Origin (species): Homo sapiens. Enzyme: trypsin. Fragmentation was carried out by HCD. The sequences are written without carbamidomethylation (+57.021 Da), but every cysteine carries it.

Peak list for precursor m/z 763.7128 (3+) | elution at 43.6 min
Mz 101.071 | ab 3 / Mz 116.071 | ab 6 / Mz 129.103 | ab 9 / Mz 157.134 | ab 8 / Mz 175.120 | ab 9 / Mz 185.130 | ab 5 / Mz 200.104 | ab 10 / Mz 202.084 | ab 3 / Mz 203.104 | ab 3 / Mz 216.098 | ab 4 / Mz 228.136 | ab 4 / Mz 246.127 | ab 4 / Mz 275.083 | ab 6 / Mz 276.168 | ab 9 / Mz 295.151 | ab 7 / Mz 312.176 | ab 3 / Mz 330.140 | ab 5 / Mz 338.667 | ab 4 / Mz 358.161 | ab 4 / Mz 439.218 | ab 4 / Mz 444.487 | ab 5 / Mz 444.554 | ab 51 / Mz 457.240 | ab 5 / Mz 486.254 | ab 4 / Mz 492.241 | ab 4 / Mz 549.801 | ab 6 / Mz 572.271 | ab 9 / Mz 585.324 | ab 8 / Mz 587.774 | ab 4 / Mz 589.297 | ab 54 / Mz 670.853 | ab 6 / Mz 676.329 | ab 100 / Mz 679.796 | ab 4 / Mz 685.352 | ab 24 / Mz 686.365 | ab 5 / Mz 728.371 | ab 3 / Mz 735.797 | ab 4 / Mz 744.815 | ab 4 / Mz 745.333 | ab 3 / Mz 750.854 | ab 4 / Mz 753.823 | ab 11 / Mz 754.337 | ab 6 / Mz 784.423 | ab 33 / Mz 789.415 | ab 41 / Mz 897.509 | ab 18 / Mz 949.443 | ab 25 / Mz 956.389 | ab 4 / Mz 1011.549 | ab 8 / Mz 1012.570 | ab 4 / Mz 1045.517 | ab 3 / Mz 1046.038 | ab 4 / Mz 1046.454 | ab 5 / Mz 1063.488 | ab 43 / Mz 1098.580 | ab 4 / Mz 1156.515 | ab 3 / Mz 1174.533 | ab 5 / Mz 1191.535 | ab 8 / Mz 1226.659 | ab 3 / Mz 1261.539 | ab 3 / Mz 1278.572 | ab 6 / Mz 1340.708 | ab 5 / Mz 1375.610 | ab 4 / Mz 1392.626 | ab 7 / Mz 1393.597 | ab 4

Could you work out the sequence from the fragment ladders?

The precursor has m/z 763.7128 and charge 3+, which gives a neutral mass of 2288.117 Da.

Stepping through the y ions from the C-terminus, beginning from water plus a proton (19.018):
y1 175.120: +156.102 = R
y2 276.168: +101.048 = T
y4 492.241: +216.073 = a gap (could be D + T, or E + S, in either order)
y5 589.297: +97.056 = P
y6 676.329: +87.032 = S
y7 789.415: +113.086 = L/I
y8 949.443: +160.028 = C(+57.02)
y9 1063.488: +114.045 = N
y10 1191.535: +128.047 = Q
y11 1278.572: +87.037 = S
y12 1392.626: +114.054 = N
Whole peptide (MH+) minus the last y ion: 896.50 = a gap, not read here

b ladder from the N-terminus, baseline proton = 1.007:
b2 200.104: +199.097 = a gap (could be A + Q, in either order)
b4 457.240: +257.136 = a gap (could be A + W, or E + K, or R + T, in either order)
b5 572.271: +115.031 = D
b6 685.352: +113.081 = L/I
b7 784.423: +99.071 = V
b8 897.509: +113.086 = L/I
b9 1011.549: +114.040 = N
b10 1098.580: +87.031 = S

Partial sequence: <gap 199.097><gap 257.136>DLVLNSQNCLSP<gap 216.073>TR. L stands for leucine or isoleucine, which have the same mass.

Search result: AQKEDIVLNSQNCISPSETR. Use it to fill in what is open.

Gap 199.097 -> AQ (199.096)
Gap 257.136 -> KE (257.138)
Gap 216.073 -> SE (216.075)
Total: 2288.107 Da calculated, 2288.117 Da from the precursor.

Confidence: 99%
Assignments: 101.071 is imm. Q; 175.120 is y1; 200.104 is b2; 202.084 is NS internal; 216.098 is SQ internal; 228.136 is LN internal; 275.083 is NC internal; 276.168 is y2; 295.151 is y5^2+; 330.140 is NSQ internal; 338.667 is y6^2+; 358.161 is EDI internal; 457.240 is b4; 492.241 is y4; 549.801 is b10^2+; 572.271 is b5; 589.297 is y5; 670.853 is b12^2+; 676.329 is y6; 685.352 is b6; 750.854 is b13^2+; 784.423 is b7; 789.415 is y7; 897.509 is b8; 949.443 is y8; 1011.549 is b9; 1045.517 is y18^2+; 1046.454 is y9-17; 1063.488 is y9; 1098.580 is b10; 1174.533 is y10-17; 1191.535 is y10; 1226.659 is b11; 1261.539 is y11-17; 1278.572 is y11; 1375.610 is y12-17; 1392.626 is y12